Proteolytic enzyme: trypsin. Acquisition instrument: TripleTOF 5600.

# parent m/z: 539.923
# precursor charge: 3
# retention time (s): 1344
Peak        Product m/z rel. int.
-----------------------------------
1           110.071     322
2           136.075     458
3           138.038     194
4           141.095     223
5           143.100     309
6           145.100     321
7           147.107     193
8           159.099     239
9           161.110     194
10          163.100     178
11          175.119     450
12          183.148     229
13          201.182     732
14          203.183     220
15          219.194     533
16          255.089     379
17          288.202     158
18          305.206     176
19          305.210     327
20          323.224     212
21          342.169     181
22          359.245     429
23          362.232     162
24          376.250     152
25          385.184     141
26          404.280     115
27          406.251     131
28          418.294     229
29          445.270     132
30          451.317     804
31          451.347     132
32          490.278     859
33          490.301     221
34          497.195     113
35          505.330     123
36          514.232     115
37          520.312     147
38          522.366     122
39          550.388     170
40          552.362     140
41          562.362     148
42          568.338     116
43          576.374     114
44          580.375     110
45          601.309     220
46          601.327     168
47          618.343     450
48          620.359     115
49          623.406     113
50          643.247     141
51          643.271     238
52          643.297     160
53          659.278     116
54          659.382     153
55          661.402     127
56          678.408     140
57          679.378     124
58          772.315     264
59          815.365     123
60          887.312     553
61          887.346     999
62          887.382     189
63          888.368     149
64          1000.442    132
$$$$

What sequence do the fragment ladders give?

A precursor at m/z 539.923 with charge 3+ means a neutral mass of 1616.747 Da.

Reading the y ions from the C-terminus, with water plus a proton (19.018) as the start:
y1 175.119: +156.101 = R
y2 288.202: +113.083 = L/I
y3 359.245: +71.043 = A
y4 490.278: +131.033 = M
y5 618.343: +128.065 = Q
End of the y ladder to MH+: 999.41 = an unassigned stretch

Take a proton (1.007) as the start and read the b series from the N-terminus:
b? 385.184: +384.177 = an unassigned stretch
b? 514.232: +129.048 = E
b? 643.271: +129.039 = E
b? 772.315: +129.044 = E
b? 887.346: +115.031 = D
b? 1000.442: +113.096 = L/I

From these steps alone: [384.177]EEEDLQMALR. L = Leu or Ile.

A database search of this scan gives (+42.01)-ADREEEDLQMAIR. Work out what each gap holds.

384.177 = (+42.01)-ADR (calculated 384.176)
The peptide's calculated mass is 1616.746 Da.

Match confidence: 99%
Assigned peaks:
175.119: y1
288.202: y2
359.245: y3
385.184: b3
490.278: y4
497.195: b4-NH3
514.232: b4
601.309: y5-NH3
618.343: y5
643.271: b5
772.315: b6
887.346: b7
1000.442: b8